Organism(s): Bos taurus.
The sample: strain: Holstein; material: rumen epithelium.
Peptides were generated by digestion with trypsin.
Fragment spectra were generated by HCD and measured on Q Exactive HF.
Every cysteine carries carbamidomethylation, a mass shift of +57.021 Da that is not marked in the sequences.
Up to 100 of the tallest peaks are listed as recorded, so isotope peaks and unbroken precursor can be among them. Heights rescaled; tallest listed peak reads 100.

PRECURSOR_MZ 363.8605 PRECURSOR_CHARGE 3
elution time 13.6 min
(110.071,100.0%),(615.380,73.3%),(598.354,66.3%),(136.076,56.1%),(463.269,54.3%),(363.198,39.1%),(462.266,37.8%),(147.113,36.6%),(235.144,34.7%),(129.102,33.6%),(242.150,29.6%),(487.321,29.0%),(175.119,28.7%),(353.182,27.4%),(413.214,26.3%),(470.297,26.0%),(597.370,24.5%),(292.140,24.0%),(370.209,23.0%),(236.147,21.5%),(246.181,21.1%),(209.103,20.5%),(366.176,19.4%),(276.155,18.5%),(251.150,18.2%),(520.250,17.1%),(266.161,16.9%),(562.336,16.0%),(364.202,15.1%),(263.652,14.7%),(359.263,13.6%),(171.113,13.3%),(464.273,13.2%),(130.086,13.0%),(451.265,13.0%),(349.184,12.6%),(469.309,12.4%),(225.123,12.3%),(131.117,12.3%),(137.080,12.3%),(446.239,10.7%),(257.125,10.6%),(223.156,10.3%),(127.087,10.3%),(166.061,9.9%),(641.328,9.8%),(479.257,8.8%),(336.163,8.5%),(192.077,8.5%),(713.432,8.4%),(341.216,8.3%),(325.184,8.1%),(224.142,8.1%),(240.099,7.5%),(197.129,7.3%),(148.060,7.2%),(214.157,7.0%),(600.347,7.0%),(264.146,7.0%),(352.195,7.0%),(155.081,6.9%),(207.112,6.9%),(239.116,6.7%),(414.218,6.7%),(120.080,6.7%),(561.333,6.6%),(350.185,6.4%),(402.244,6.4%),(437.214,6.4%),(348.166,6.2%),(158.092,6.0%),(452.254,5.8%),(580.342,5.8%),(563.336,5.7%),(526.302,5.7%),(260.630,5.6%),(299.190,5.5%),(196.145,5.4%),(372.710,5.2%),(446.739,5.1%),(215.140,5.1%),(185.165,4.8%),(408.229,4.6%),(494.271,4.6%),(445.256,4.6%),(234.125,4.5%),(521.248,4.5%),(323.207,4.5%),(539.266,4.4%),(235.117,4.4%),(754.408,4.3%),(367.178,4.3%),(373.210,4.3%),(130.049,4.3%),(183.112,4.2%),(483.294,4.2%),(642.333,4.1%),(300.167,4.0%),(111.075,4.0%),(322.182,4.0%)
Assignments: 110.07 immonium H; 111.08 immonium H 13C; 130.05 y1-H2O; 148.06 y1; 171.11 a2; 207.11 y3²⁺; 263.65 y4²⁺; 276.16 y2; 336.16 b3; 413.21 y3; 414.22 y3 13C; 446.24 y7²⁺; 446.74 y7²⁺ 13C; 526.30 y4; 641.33 y5; 642.33 y5 13C; 754.41 y6
Peptide candidates: {"(+26)-TAHIDIHKE": "leaning, 65%"}
Observed mass: 1088.560 Da